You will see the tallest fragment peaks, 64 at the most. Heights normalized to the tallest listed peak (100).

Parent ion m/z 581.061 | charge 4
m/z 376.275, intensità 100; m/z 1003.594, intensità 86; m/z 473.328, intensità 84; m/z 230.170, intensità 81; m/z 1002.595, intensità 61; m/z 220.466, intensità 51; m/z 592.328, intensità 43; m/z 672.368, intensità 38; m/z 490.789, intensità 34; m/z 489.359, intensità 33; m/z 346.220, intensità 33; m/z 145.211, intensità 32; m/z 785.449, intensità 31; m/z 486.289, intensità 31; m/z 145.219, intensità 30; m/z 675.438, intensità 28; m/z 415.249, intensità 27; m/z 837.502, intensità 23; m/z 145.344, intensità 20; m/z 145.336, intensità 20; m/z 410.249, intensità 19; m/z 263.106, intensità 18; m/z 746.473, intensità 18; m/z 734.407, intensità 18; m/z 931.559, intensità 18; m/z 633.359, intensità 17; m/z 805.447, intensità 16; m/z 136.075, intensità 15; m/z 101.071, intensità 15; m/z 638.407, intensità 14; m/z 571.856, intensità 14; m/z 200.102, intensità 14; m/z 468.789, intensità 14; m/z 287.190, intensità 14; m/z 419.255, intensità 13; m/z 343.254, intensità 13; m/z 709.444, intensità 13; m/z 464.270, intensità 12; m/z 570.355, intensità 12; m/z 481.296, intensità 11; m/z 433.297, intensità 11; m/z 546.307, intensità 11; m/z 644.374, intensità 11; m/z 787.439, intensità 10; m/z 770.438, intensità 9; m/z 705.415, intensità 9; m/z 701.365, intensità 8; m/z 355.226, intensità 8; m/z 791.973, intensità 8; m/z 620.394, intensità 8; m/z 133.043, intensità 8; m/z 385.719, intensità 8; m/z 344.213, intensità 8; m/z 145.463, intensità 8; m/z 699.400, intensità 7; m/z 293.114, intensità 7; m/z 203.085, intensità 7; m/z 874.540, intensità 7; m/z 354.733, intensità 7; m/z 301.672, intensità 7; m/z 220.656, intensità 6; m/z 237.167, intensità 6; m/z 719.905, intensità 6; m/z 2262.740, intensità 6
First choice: (tmt)-AYQISQYEEPIAEHGK(tmt) - high, 99%
Mods: a TMT 6/10/11-plex tag on the N-terminus and a TMT 6/10/11-plex tag on K16
Intensity explained: 27%
Cleavages seen: 10 of 15
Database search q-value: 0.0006
Organism: Oceanidesulfovibrio marinus
Precursor neutral mass: 2320.215 Da
Peaks accounted for: 101.071 [immonium Q]; 136.075 [immonium Y]; 230.170 [intact tag]; 376.275 [y1]; 385.719 [y5++]; 433.297 [y2]; 464.270 [b2]; 490.789 [y7++]; 546.307 [y8-H2O++]; 570.355 [y3]; 592.328 [b3]; 699.400 [y4]; 701.365 [y10++]; 705.415 [b4]; 770.438 [y5]

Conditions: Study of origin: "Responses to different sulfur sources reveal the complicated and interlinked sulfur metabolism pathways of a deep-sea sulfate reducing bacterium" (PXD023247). The specimen is from Oceanidesulfovibrio marinus. Experimental condition: run type: fraction series; strain: CS1; material: cells. The digest was prepared with trypsin. MS2 spectra: HCD, acquired on Q Exactive Plus.